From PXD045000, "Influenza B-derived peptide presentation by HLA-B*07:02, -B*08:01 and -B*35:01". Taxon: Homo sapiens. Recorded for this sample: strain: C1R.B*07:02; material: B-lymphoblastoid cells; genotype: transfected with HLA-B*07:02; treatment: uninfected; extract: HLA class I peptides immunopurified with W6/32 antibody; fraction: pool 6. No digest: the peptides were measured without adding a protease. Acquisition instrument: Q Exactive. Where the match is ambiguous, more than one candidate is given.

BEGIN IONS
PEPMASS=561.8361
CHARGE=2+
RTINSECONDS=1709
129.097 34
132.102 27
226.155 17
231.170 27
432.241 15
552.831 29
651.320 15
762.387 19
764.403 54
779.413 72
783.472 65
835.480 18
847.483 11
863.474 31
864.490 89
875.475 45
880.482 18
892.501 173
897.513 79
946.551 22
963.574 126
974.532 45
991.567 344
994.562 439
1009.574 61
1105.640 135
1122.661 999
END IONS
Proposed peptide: KPNPRGEIVI
Posterior probability: 99%
Modifications: none
Molecular formula: C50H87N15O14
Calculated mass: 1121.6557 Da
Mass error: +1.7 ppm
Share of listed intensity explained: 84%
From protein: Long-chain-fatty-acid--CoA ligase 4 (ACSL4, O60488)
Protein positions: 512-521
Protein's organism: Homo sapiens
Order taken from the database: P4-E7
Peak assignments:
mz,ion
132.102,y1
226.155,b2
231.170,y2
552.831,precursor-H2O^2
651.320,PNPRGE internal
762.387,b7-NH3
779.413,b7
783.472,y7
875.475,b8-NH3
880.482,y8-NH3
892.501,b8
897.513,y8
963.574,a9
974.532,b9-NH3
991.567,b9
994.562,y9
1122.661,precursor